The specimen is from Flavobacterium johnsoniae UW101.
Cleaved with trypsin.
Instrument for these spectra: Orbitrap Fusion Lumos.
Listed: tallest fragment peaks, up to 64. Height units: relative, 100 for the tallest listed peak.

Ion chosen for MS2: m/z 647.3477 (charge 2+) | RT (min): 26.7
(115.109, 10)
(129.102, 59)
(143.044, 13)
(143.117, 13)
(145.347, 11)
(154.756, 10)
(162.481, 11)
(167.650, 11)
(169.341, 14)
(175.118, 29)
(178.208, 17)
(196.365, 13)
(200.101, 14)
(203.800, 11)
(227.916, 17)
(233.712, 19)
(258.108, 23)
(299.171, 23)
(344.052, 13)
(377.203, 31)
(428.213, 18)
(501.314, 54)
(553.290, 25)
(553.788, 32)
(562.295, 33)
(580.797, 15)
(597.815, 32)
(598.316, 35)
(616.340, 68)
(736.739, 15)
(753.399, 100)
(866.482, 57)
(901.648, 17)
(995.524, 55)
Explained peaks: 175.118 [y1 +R]; 501.314 [y5]; 616.340 [y6 +D]; 753.399 [y7 +H]; 377.203 [y7^2]; 866.482 [y8 +L]; 995.524 [y9 +E]; 562.295 [y10^2 +Q]; 597.815 [y11^2 +A]; 299.171 [b3 +VAQ]; 428.213 [b4 +E]; 553.290 [y10-18^2]; 143.117 [a2]; 200.101 [internal AQ]; 258.108 [internal QE]; 553.788 [y10-18^2 13C]; 598.316 [y11^2 13C]
Best match: VAQELHDGVLGR
Confidence: confident
Theoretical neutral mass: 1292.6837 Da
Error: -2.2 ppm
Explained intensity: 70%
Protein match: histidine kinase (Fjoh_0793, A5FLT9)
Location: 471-482
Measured neutral mass: 1292.681 Da
Order not shown by the fragments: G8-G11